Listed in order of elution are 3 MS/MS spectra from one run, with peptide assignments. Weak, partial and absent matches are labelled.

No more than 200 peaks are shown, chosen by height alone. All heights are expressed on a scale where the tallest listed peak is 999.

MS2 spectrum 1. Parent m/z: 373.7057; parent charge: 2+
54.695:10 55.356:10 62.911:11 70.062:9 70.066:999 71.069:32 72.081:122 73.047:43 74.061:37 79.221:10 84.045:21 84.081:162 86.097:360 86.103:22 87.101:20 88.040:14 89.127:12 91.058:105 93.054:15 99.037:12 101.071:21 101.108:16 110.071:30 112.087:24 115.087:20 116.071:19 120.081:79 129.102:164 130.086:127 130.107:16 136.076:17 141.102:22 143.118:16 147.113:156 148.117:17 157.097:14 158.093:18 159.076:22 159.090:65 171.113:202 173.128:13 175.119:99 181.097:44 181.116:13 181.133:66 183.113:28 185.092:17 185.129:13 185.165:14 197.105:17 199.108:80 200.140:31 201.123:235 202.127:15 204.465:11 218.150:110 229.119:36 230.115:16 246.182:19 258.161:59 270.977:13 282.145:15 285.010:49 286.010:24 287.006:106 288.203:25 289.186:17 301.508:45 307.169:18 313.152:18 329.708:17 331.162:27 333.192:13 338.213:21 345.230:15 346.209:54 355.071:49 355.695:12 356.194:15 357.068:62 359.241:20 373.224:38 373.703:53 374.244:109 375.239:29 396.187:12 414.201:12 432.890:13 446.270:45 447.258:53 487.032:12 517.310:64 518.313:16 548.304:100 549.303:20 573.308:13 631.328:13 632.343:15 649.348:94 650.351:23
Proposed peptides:
1. PTTTGAAK: 99%
Elemental formula: C31H55N9O12 | Mass error: -0.2 ppm | Explained intensity: 54% | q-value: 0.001 | Organism: Streptomyces peucetius | Specificity: one end was not made by the enzyme | Stretches of unproven order: none
Peak identities: y1 (147.113), y2 (218.150), y3 (289.186), y4 (346.209), y5 (447.258), y6 (548.304), y7 (649.348), b2 (199.108), y1-H2O (129.102), y1-NH3 (130.086), y2-H2O (200.140), y2-NH3 (201.123), b2-H2O (181.097), b3-H2O (282.145), a2 (171.113), precursor 2+ (373.703), int TG (159.076), int TGA (230.115), int TTGA (331.162), P immonium (70.066), T immonium (74.061), K-NH3 immonium (84.081), K immonium (101.108), P immonium iso1 (71.069), y1-H2O iso1 (130.107), y1 iso1 (148.117), y2-NH3 iso1 (202.127), y6 iso1 (549.303), y7 iso1 (650.351)

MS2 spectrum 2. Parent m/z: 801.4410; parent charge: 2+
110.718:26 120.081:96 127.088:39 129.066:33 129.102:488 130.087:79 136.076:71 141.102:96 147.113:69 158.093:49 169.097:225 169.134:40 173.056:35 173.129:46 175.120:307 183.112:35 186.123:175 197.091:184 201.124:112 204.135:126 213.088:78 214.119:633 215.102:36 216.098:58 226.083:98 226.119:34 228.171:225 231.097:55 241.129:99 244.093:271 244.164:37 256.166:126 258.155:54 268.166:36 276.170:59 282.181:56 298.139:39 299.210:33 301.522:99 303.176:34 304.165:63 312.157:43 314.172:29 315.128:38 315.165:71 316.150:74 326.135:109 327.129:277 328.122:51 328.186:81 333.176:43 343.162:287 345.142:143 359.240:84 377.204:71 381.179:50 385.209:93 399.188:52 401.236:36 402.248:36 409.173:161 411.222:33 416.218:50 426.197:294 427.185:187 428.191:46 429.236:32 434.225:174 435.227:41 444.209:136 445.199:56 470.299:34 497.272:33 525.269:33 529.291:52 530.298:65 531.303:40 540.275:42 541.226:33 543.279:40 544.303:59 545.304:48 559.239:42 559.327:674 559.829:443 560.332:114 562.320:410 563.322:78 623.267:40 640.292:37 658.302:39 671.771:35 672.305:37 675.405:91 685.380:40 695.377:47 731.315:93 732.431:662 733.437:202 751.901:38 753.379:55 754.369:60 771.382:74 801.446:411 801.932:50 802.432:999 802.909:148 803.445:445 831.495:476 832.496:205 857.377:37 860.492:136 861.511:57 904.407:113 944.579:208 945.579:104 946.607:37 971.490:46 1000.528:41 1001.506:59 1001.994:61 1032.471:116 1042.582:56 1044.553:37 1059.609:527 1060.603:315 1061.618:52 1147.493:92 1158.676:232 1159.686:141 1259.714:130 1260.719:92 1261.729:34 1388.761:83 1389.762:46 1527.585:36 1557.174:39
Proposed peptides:
1. VNETVDIVGIKTE(cam)K: 70%
Peak identities: y1 (147.113), y2 (333.176), y3 (434.225), y4 (562.320), y5 (675.405), y6 (732.431), y7 (831.495), y8 (944.579), y9 (1059.609), y10 (1158.676), y11 (1259.714), y12 (1388.761), y13 2+ (751.901), b2 (214.119), b3 (343.162), b4 (444.209), b5 (543.279), b6 (658.302), b7 (771.382), y1-H2O (129.102), y1-NH3 (130.087), y2-NH3 (316.150), y3-H2O (416.218), y9-NH3 (1042.582), b2-NH3 (197.091), b3-NH3 (326.135), b4-H2O (426.197), b4-NH3 (427.185), b5-H2O (525.269), b6-H2O (640.292), b7-H2O (753.379), b7-NH3 (754.369), a2 (186.123), a3 (315.165), precursor 2+ (801.446), int TV-CO (173.129), int TV-H2O (183.112), int TV (201.124), int ET-H2O (213.088), int VD (215.102), int NE-CO (216.098), int NE-H2O (226.083), int ET (231.097), int NE (244.093), int GIK (299.210), int NET-H2O (327.129), int VDI (328.186), int NET (345.142), int DIVG (385.209), int TVDI (429.236), b4-NH3 iso1 (428.191), y3 iso1 (435.227), y4 iso1 (563.322), y6 iso1 (733.437), y7 iso1 (832.496), y8 iso1 (945.579), y9 iso1 (1060.603), y10 iso1 (1159.686), y11 iso1 (1260.719), y11 iso2 (1261.729), y12 iso1 (1389.762)

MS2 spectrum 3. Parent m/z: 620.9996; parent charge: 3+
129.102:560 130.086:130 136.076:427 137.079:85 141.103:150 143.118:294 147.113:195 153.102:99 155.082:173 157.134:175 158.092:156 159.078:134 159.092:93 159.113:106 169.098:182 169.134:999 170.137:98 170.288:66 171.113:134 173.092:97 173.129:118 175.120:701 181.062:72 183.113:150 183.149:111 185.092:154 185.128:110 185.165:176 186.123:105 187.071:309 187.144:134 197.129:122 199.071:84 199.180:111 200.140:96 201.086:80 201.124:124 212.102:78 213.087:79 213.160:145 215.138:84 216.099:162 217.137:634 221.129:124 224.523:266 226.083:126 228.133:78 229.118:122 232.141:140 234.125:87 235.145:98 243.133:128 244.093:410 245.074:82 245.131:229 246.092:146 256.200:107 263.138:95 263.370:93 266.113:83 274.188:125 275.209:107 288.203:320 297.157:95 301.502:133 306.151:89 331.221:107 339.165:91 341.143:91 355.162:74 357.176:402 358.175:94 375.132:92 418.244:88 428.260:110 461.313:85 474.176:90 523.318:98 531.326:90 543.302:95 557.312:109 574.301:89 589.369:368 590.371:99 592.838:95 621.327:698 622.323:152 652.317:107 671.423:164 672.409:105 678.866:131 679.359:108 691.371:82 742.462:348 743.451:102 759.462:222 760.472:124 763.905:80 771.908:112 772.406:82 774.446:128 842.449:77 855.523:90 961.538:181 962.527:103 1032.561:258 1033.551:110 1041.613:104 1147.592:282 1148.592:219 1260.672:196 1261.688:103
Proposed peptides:
1. LMNELLDASN(deam)GLGASVKK: 95%
Elemental formula: C79H137N21O28S | Mass error: +5.7 ppm | Explained intensity: 22% | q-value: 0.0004 | Organism: Streptomyces peucetius | Stretches of unproven order: L1-M2, N3-L5, S9-N10, G11-L12, G13-A14, S15-V16
Peak identities: y1 (147.113), y2 (275.209), y4 (461.313), y6 (589.369), y8 (759.462), y10 (961.538), y11 (1032.561), y12 (1147.592), y12 2+ (574.301), y13 (1260.672), b2 (245.131), y1-H2O (129.102), y1-NH3 (130.086), y14-NH3 2+ (678.866), a2 (217.137), y6 iso1 (590.371), y8 iso1 (760.472), y12 iso1 (1148.592)

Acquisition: The sample was prepared from Streptomyces peucetius subsp. caesius. Digestion enzyme: trypsin. Fragment spectra were generated by HCD and measured on Q Exactive HF.